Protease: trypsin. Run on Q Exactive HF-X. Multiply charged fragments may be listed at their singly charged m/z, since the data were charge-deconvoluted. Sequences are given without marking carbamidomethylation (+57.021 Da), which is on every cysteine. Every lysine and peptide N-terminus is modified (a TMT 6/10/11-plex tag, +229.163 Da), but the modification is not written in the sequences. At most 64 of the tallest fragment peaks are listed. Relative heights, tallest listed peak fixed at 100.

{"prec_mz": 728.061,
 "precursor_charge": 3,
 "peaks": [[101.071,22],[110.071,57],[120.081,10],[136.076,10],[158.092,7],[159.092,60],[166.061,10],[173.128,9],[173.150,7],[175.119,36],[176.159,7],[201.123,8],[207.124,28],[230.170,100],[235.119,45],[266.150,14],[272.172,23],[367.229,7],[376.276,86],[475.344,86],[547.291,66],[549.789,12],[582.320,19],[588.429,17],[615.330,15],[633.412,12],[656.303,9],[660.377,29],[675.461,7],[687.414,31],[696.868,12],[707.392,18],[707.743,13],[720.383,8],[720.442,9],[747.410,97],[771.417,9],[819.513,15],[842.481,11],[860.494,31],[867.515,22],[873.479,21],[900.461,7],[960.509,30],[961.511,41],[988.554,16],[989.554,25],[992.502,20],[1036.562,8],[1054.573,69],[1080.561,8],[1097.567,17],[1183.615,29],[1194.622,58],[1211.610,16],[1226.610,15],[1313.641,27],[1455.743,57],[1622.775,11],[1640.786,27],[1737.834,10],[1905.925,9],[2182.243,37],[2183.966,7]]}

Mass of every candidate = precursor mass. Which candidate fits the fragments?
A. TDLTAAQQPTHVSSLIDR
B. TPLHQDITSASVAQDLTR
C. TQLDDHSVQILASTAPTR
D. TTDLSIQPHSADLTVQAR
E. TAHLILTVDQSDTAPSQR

Answer D: TTDLSIQPHSADLTVQAR. Matched b and y ion counts: 2 for A, 2 for B, 1 for C, 11 for D and 1 for E.

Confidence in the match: confident, 99%
Peak labels: 175.119 -> y1, 687.414 -> y6, 873.479 -> y8, 960.509 -> y9, 1097.567 -> y10, 1194.622 -> y11, 547.291 -> b3, 660.377 -> b4, 747.410 -> b5, 860.494 -> b6, 988.554 -> b7, 158.092 -> y1-NH3, 842.481 -> b6-H2O, 101.071 -> imm Q, 110.071 -> imm H, 230.170 -> cleaved tag